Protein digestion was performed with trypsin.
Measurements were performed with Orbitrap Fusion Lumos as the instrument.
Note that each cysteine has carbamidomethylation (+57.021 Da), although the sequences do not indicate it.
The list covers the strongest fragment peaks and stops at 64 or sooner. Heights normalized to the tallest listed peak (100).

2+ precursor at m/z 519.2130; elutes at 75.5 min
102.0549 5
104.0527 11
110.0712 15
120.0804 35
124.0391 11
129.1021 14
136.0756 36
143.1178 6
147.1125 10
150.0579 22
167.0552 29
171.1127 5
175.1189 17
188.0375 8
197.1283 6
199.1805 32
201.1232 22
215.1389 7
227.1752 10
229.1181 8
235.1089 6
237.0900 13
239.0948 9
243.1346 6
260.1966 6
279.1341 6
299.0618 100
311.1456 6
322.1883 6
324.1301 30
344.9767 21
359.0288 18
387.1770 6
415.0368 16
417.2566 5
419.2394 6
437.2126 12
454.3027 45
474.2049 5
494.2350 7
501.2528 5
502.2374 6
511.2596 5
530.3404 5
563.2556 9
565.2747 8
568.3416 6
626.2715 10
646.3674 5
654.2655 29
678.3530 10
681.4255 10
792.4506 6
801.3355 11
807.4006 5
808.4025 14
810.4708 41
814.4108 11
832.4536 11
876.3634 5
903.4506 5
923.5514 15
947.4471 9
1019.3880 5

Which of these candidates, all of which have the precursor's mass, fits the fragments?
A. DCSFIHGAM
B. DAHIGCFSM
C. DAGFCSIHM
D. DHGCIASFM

B; DAHIGCFSM.

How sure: 99%
What each peak is: imm F at 120.0804; b3 at 324.1301; b6 at 654.2655; y1 at 150.0579; imm H at 110.0712; y2 at 237.0900; b4 at 437.2126; imm M at 104.0527; b7 at 801.3355; a6 at 626.2715; b5 at 494.2350; internal-AHI at 322.1883